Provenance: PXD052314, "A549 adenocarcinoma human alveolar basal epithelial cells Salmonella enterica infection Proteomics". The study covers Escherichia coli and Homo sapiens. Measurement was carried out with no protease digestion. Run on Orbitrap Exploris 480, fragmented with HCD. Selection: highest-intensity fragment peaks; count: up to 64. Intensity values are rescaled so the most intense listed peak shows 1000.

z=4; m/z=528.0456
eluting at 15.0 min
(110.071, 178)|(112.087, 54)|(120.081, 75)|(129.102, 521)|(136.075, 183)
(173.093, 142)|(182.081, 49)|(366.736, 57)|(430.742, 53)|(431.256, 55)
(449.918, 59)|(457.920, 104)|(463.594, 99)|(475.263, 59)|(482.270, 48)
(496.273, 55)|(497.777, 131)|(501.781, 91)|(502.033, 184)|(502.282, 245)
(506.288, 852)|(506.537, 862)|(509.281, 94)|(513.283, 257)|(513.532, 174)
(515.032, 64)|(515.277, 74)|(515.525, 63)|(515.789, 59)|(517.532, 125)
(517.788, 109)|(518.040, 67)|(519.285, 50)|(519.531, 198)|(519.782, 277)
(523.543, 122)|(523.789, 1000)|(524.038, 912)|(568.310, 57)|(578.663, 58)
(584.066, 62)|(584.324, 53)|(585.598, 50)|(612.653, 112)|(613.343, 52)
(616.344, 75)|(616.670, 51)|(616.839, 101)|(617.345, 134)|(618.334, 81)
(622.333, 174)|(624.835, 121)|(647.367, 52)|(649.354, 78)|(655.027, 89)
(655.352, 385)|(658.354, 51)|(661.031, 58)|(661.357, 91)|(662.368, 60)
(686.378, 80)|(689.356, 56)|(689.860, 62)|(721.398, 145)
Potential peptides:
1) KKYRREAYHRVFVNRS, probability 99%
Mods: none | Formula: C94H149N33O23 | Calculated mass: 2108.1504 Da | Intensity explained: 44% | Bonds covered: 10 of 15 | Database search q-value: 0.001 | Protein match: Cytosolic purine 5'-nucleotidase (NT5C2, P49902) | Protein positions: 25-40 | Species: Homo sapiens | Observed mass: 2108.153 Da
Matched peaks:
ion	m/z
imm H	110.071
imm R-NH3	112.087
imm F	120.081
b2²⁺	129.102
imm Y	136.075
b5²⁺	366.736
y7-NH3²⁺	430.742
b6²⁺	431.256
b10³⁺	463.594
y4	475.263
precursor-H2O⁴⁺	523.543
precursor-NH3⁴⁺	523.789
precursor-NH3⁴⁺ 13C	524.038
b13³⁺	578.663
b14³⁺	616.670
b9²⁺	616.839
b9²⁺ 13C	617.345
y14³⁺	618.334
y5	622.333
y10²⁺	624.835
y15³⁺	661.031
b10-NH3²⁺	686.378
y11²⁺	689.356
y11²⁺ 13C	689.860
y6	721.398